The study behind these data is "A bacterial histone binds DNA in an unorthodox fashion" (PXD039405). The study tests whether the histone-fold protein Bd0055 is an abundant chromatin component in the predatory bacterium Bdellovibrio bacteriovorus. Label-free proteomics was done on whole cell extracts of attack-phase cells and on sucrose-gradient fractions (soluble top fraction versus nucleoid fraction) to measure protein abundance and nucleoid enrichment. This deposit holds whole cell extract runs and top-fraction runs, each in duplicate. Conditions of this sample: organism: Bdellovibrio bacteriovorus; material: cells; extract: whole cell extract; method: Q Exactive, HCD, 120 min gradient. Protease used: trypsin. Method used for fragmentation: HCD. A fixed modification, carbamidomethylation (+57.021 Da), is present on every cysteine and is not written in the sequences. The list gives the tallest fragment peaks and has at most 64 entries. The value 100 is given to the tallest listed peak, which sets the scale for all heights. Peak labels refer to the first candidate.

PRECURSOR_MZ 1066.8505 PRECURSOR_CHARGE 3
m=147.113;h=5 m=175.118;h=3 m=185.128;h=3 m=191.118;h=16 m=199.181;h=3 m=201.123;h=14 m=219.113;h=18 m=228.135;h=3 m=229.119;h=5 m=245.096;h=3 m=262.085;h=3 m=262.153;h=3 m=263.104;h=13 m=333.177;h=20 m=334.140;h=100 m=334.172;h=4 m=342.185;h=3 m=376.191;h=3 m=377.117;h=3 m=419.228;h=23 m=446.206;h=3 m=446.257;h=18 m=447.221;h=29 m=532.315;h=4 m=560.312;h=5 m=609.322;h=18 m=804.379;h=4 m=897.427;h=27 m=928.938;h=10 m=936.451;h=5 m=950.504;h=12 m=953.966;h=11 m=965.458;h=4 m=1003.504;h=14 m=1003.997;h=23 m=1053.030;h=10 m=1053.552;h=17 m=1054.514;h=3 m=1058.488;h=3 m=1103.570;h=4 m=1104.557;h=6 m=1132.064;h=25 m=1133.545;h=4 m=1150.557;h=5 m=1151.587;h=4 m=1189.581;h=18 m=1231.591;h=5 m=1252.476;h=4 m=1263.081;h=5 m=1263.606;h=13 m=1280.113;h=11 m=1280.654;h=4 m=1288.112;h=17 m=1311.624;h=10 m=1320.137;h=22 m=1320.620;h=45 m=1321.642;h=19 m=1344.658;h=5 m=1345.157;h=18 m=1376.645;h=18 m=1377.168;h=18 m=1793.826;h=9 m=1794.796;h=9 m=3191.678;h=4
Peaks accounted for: 147.11 y1, 333.18 y3, 446.26 y4, 609.32 y5, 950.50 y8, 804.38 y14^2+, 1793.83 y16, 897.43 y16^2+, 953.97 y17^2+, 1003.50 y18^2+, 1053.03 y19^2+, 1103.57 y20^2+, 1132.06 y21^2+, 1189.58 y22^2+, 1263.08 y23^2+, 1320.14 y24^2+, 1376.65 y25^2+, 219.11 b2, 334.14 b3, 447.22 b4, 560.31 b5, 1377.17 b25^2+, 1133.55 y10-17, 1311.62 y24-17^2+, 1344.66 y25-64^2+, 191.12 a2, 419.23 a4, 532.32 a5, 201.12 int TV, 228.14 int IN, 229.12 int DI, 262.09 int NM(+15.99), 263.10 int FD, 342.19 int PML, 1004.00 y18^2+ iso1
Candidate: AFDIINM(+15.99)DGTVVIGEGERDEAPMLYIGEK, 99%
Modifications: oxidation on M7
Mass error: +1.1 ppm
Explained intensity: 70%
Organism: Bdellovibrio bacteriovorus
Neutral mass: 3197.530 Da